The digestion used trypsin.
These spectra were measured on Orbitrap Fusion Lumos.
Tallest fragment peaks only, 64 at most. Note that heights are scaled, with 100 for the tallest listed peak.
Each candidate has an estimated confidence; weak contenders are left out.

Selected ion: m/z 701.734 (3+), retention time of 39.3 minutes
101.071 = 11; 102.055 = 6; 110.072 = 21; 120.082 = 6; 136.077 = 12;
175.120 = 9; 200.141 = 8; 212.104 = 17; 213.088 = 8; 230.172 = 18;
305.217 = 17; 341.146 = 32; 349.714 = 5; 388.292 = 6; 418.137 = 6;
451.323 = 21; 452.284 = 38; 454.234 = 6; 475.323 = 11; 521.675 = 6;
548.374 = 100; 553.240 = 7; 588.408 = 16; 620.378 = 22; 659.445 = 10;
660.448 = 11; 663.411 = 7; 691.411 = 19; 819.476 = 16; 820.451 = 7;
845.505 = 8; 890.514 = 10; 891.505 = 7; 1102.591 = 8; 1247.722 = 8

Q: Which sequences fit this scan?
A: [TMTpro]-FPAAQAPDPNEIPK[TMTpro]
Reliability: firm, 99%
Not ruled out: none found

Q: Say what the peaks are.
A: 101.071 -> imm Q, 102.055 -> imm E, 120.082 -> imm F, 212.104 -> internal PN, 213.088 -> internal PD, 305.217 -> cleaved tag, 341.146 -> internal PNE, 451.323 -> y1, 452.284 -> b1, 454.234 -> internal PNEI, 548.374 -> y2, 620.378 -> b3, 691.411 -> b4, 819.476 -> b5, 890.514 -> b6, 1102.591 -> b8

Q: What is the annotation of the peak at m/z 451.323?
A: The peak at m/z 451.323 is y1: the last residue (K), charge 1+.

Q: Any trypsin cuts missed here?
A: No missed sites.

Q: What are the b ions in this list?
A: b1, b3, b4, b5, b6 and b8.